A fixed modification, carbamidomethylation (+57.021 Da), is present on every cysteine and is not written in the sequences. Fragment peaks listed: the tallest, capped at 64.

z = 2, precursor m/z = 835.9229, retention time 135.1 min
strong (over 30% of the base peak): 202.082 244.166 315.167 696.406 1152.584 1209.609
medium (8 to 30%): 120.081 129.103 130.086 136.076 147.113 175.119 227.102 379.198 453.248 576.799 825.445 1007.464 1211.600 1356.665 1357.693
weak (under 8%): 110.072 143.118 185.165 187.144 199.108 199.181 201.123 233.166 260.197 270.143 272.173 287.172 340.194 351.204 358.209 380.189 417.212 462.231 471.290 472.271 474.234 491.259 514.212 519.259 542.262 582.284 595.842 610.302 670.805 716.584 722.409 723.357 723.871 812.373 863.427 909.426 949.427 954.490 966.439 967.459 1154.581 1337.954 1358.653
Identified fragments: 147.113 -> y1 +K, 244.166 -> y2 +P, 471.290 -> y4 +NI, 696.406 -> y6 +PQ, 825.445 -> y7 +E, 954.490 -> y8 +E, 1152.584 -> y10 +PT, 576.799 -> y10 2+, 1209.609 -> y11 +G, 1356.665 -> y12 +F, 202.082 -> b2 +SN, 315.167 -> b3 +I, 462.231 -> b4 +F, 519.259 -> b5 +G, 129.103 -> y1-H2O, 130.086 -> y1-NH3, 287.172 -> a3, 491.259 -> a5, 199.108 -> internal PT, 227.102 -> internal EP, 453.248 -> internal PQNI, 120.081 -> imm F
Proposed peptide: SNIFGPTEEPQNIPK, 98%
Mods: none; Elemental formula: C74H115N19O25; Intensity explained: 68%; Cleavages seen: 10 of 14; Species: Homo sapiens; Observed mass: 1669.831 Da; Order taken from the database: S1-N2, P6-T7, P10-Q11, N12-I13

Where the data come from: Source species: Homo sapiens. Sample conditions: material: cell line; strain: OVISE. Fragmentation mode: HCD.